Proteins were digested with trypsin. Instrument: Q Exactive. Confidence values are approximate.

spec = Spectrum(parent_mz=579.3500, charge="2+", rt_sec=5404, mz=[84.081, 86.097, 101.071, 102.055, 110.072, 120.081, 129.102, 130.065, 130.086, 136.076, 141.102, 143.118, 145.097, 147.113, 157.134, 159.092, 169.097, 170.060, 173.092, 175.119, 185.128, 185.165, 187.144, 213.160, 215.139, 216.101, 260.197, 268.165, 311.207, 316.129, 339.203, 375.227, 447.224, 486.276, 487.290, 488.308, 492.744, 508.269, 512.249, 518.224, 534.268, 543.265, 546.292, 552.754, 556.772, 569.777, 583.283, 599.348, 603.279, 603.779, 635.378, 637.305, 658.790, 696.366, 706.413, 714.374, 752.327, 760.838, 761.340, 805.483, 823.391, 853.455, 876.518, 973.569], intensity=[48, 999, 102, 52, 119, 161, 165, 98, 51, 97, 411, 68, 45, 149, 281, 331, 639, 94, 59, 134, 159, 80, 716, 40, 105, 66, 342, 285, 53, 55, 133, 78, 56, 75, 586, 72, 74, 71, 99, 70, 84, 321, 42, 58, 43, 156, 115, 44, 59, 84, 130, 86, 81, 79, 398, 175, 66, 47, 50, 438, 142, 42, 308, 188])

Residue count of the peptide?
Number of residues: 11.

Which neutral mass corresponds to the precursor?
The m/z less the proton mass (1.00728), all multiplied by 2, is 1156.685 Da.

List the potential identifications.
LAPAVAFIDLK (confidence 99%)

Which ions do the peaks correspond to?
Imm-K-17: 84.081
Imm-L/I: 86.097
Imm-F: 120.081
y_1-18: 129.102
y_1-17: 130.086
int. AP-28: 141.102
y_1: 147.113
a_2: 157.134
int. AP: 169.097
b_2: 185.128
y_2: 260.197
int. PAV: 268.165
int. APAV: 339.203
y_3: 375.227
int. AFID: 447.224
y_9^2+: 487.290
y_4: 488.308
y_5: 635.378
y_6: 706.413
y_7: 805.483
y_8: 876.518
y_9: 973.569